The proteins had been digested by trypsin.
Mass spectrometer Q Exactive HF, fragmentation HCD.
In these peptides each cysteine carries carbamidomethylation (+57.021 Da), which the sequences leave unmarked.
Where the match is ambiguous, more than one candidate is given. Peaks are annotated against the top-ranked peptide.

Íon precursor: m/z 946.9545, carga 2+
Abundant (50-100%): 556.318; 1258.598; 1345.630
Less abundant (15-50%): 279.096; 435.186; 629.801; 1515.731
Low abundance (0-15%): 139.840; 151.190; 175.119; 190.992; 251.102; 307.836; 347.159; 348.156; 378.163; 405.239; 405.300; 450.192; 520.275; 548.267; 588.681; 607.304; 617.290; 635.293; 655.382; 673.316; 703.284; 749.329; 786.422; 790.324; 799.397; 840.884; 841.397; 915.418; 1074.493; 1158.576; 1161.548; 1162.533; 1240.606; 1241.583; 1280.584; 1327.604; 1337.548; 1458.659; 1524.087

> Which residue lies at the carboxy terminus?
R, that is, arginine.

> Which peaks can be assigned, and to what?
m/z 175.119: y1
m/z 251.102: a2
m/z 279.096: b2
m/z 378.163: b3
m/z 435.186: b4
m/z 520.275: a5
m/z 548.267: b5
m/z 556.318: y5
m/z 607.304: a6
m/z 617.290: b6-H2O
m/z 629.801: y11²⁺
m/z 635.293: b6
m/z 655.382: y6
m/z 673.316: y12²⁺
m/z 703.284: int PSQCMV
m/z 786.422: y7
m/z 799.397: y15-NH3²⁺
m/z 1161.548: y10
m/z 1241.583: y11-NH3
m/z 1258.598: y11
m/z 1327.604: y12-H2O
m/z 1345.630: y12
m/z 1515.731: y14

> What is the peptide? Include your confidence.
1) DYVGLSPSQCMVPANVR 0.99

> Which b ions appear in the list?
b2, b3, b4, b5 and b6.